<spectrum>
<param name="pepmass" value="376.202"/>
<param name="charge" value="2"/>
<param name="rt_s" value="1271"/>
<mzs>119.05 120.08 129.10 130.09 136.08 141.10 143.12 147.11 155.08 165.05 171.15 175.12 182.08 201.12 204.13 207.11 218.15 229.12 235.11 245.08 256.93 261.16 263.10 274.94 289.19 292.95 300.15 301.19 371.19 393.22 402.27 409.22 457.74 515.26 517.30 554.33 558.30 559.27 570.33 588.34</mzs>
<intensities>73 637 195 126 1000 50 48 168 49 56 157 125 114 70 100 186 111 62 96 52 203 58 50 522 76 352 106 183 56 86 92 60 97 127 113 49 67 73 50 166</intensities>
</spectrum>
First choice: YADLAAK
Confidence: 99%
Molecular formula: C34H54N8O11 | Monoisotopic mass: 750.3912 Da | Intensity explained: 42% | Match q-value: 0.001 | Protein: phosphopyruvate hydratase (D9Q98_009541, A0A9D4TFD6) | Organism: Chlorella vulgaris | Measured neutral mass: 750.389 Da | Peptide ends: one end was not made by the enzyme | Residues the ladder does not order: none
Peak identities: y1 = 147.11 | y2 = 218.15 | y3 = 289.19 | y4 = 402.27 | y5 = 517.30 | y6 = 588.34 | b2 = 235.11 | y1-H2O = 129.10 | y1-NH3 = 130.09 | y2-NH3 = 201.12 | a2 = 207.11 | int(ADL) = 300.15 | int(ADLA) = 371.19 | Imm-Y = 136.08

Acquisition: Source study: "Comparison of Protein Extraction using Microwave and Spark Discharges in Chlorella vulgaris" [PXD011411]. Origin (species): Chlorella vulgaris. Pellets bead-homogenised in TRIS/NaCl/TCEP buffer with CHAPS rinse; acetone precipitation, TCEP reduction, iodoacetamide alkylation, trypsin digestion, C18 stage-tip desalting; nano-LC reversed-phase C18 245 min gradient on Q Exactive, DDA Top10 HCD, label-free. Digestion enzyme: trypsin. These are HCD spectra acquired on Q Exactive.